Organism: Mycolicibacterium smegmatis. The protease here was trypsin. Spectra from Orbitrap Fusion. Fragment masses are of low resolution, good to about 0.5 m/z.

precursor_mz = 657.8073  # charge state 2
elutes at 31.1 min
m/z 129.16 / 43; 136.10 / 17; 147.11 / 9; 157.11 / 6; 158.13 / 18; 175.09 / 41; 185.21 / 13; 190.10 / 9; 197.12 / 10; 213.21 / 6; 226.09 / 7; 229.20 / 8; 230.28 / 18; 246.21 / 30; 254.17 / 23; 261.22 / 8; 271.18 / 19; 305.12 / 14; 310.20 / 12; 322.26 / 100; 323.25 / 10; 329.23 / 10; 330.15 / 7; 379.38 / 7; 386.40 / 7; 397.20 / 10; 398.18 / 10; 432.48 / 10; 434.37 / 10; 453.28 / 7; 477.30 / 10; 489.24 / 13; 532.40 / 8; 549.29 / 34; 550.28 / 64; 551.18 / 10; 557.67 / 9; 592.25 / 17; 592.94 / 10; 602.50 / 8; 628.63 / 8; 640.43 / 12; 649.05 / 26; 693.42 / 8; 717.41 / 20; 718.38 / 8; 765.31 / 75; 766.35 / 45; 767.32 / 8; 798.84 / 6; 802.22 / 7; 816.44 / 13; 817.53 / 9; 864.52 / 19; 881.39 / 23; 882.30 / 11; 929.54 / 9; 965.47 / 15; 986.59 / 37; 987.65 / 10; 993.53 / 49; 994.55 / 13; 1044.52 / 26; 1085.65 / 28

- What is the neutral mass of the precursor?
  That works out to 1313.600 Da: (m/z − 1.00728) × 2.

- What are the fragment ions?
  y1 +R: 175.09
y2 +F: 322.26
y4 +VE: 550.28
y7 +DTD: 881.39
y8 +Y: 1044.52
b3 +GGR: 271.18
b4 +Y: 434.37
b5 +D: 549.29
b7 +TD: 765.31
b9 +VE: 993.53
y1-H2O: 157.11
y1-NH3: 158.13
y4-H2O: 532.40
b3-NH3: 254.17
a9: 965.47
parent-H2O(2+): 649.05
imm(Y): 136.10
y4 isotope: 551.18
y7 isotope: 882.30
b9 isotope: 994.55

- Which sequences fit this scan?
  GGRYDTDVEFR
Confidence in the match: very high
Lower-ranked matches: nothing close